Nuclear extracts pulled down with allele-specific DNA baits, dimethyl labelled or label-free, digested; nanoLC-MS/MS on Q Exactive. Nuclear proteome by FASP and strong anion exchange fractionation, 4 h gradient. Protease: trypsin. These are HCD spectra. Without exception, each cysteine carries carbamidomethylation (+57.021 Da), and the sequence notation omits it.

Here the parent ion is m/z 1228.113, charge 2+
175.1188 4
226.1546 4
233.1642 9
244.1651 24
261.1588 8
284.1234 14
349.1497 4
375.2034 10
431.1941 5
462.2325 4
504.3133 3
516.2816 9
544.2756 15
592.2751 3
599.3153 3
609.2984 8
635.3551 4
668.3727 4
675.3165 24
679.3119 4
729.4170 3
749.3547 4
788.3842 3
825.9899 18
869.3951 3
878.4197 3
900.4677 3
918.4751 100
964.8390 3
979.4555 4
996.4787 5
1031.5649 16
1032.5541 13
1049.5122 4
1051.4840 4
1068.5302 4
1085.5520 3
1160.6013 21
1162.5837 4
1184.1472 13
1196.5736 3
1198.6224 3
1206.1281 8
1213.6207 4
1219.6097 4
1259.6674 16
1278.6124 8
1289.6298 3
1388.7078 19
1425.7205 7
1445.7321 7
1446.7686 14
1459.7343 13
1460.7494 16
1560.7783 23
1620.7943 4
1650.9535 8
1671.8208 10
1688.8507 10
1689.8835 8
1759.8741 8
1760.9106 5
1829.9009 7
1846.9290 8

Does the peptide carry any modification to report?
No, none.

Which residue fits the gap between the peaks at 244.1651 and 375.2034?
Peak-to-peak difference 131.0383; matches methionine (M), residue mass 131.0405.

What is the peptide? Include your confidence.
FLSNFSAQTAEVEIPGEFLMPK
Probability: 99%
Also possible: nothing close

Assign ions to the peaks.
y2-H2O at 226.15; a2 at 233.16; y2 at 244.17; b2 at 261.16; internal PGE at 284.12; internal SNF at 349.15; y3 at 375.20; internal PGEF at 431.19; b4 at 462.23; internal PGEFL at 544.28; b5-NH3 at 592.28; b5 at 609.30; y5 at 635.36; internal PGEFLM at 675.32; b6-NH3 at 679.31; b7-H2O at 749.35; b8-NH3 at 878.42; y8-H2O at 900.47; y8 at 918.48; b9-NH3 at 979.46; b9 at 996.48; y9 at 1031.56; b10-H2O at 1049.51; y10 at 1160.60; b11 at 1196.57; precursor-NH3++ at 1219.61; y11 at 1259.67; b12-NH3 at 1278.61; y12 at 1388.71; y13 at 1459.73; y13 13C at 1460.75; y14 at 1560.78; y15-NH3 at 1671.82; y15 at 1688.85; y16 at 1759.87; y17-NH3 at 1829.90; y17 at 1846.93